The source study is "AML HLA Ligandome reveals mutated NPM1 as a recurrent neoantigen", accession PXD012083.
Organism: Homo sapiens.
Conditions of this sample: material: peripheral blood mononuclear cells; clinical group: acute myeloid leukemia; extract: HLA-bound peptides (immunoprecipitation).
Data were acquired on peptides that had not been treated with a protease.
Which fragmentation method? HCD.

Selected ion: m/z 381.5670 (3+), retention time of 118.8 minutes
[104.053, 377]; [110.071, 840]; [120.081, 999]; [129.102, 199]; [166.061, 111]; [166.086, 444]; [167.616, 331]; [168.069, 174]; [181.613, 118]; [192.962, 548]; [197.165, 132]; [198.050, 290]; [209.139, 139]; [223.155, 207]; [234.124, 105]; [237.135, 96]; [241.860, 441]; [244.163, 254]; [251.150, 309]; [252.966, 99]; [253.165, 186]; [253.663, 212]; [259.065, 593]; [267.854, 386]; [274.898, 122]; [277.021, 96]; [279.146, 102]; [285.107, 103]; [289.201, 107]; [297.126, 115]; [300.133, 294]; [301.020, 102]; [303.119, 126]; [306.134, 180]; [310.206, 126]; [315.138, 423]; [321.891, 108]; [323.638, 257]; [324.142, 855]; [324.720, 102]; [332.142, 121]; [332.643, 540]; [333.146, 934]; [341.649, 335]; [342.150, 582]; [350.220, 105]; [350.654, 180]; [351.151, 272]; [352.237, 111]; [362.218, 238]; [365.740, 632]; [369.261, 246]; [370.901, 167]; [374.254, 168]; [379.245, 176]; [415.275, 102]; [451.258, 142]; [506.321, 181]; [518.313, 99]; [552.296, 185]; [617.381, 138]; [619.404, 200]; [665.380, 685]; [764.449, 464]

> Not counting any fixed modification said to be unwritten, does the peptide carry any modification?
No modifications to list.

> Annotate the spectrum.
y1+	166.086
y2+	297.126
y4+	552.296
y5+	665.380
y6+	764.449
y7++	451.258
b3+	379.245
b6++	374.254
b3-NH3+	362.218
b3-NH3++	181.613
b6-NH3++	365.740
b7-NH3++	415.275
LHV internal	350.220
VLR internal	369.261
HVLR internal	506.321
imm(M)	104.053
imm(H)	110.071
imm(F)	120.081

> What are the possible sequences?
KLHVLRVMF, 99%